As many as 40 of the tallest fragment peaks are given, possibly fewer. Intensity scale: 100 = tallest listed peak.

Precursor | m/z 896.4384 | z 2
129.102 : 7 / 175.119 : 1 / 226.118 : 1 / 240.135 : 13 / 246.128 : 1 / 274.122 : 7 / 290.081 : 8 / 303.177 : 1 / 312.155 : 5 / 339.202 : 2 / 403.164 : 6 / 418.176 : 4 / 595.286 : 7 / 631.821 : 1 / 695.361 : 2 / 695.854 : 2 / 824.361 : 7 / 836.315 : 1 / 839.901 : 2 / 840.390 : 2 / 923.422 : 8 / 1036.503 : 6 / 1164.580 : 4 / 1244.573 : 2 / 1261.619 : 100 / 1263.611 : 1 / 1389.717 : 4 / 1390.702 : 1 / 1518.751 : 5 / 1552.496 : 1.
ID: IC(+57.02)EKPQIVNDYEAGR [99%]
Modified residues: carbamidomethylation on C2
Chemical formula: C76H122N22O26S
Monoisotopic mass: 1790.8621 Da
Error: +0.1 ppm
Cleavages seen: 11 of 14
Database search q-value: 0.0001
Observed mass: 1790.862 Da
Order not shown by the fragments: N9-D10, Y11-E12, A13-G14
Peak identities: y11 at 1261.619, int(C(+57.02)E) at 290.081, y8 at 923.422, b2 at 274.122, y5 at 595.286, y7 at 824.361, y9 at 1036.503, b3 at 403.164, y13 at 1518.751, int(C(+57.02)EK) at 418.176, y12 at 1389.717, y10 at 1164.580, y11-NH3 at 1244.573, y12++ at 695.361, int(PQI) at 339.202, y14++ at 839.901, y3 at 303.177, int(PQ) at 226.118, y1 at 175.119, a2 at 246.128

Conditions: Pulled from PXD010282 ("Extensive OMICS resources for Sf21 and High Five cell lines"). The study covers Spodoptera frugiperda and Trichoplusia ni. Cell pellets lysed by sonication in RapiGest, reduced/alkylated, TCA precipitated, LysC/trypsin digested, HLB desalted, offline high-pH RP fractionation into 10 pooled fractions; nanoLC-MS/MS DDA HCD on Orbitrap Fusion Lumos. Sample details: strain: High Five; material: cells; extract: tryptic peptides, high pH reversed-phase prefractionated; method: MaxQuant Andromeda peak list, HCD FTMS. The digestion used trypsin. Note that fragments of known charge are reported as if singly charged.